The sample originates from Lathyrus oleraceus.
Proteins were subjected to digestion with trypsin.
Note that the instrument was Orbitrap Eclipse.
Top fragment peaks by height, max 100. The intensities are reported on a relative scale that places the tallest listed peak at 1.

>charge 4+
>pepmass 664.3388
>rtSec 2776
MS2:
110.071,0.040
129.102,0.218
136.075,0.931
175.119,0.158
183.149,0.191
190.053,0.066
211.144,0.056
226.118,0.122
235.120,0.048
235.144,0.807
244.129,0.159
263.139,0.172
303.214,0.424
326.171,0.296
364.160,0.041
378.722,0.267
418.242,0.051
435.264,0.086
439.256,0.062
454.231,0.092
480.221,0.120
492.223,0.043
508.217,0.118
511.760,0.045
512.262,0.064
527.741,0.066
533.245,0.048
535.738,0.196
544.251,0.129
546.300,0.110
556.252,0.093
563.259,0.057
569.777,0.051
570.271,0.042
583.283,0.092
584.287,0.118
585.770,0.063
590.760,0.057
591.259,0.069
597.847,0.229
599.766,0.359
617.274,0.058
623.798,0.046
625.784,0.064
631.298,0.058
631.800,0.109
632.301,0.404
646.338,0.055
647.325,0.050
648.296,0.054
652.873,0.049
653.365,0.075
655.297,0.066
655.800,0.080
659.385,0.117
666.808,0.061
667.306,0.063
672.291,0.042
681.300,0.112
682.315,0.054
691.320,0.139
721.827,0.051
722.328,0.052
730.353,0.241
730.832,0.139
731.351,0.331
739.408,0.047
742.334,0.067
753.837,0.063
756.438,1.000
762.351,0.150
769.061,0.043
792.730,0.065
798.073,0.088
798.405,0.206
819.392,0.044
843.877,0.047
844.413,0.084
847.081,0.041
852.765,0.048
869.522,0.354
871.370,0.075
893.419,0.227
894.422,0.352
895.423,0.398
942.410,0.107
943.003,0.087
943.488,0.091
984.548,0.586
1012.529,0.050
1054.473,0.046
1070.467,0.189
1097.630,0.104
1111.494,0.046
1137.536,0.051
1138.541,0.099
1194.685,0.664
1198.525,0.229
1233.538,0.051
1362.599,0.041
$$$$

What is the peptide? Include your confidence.
VYSGPEHPHEAQQPIDLPLQDKR (firm)

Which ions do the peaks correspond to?
110.071  H immonium
136.075  Y immonium
175.119  y1
183.149  internal PI-CO
211.144  internal PI
226.118  internal QP
235.120  internal HP
235.144  a2
244.129  internal DK
263.139  b2
303.214  y2
326.171  internal PID
364.160  internal PEH
378.722  y6(2+)
418.242  y3
435.264  y7(2+)
439.256  internal PIDL
454.231  internal QPID
546.300  y4
563.259  internal PHEAQ
597.847  y10(2+)
652.873  y11-H2O(2+)
653.365  y11-NH3(2+)
659.385  y5
666.808  b12(2+)
667.306  b12(2+) M+1
691.320  internal PHEAQQ
721.827  b13-H2O(2+)
722.328  b13-H2O(2+) M+1
730.832  b13(2+)
739.408  y6-NH3
756.438  y6
769.061  y20(3+)
798.073  y21(3+)
798.405  y21(3+) M+1
869.522  y7
893.419  b16(2+)
943.003  y16(2+)
984.548  y8
1097.630  y9
1194.685  y10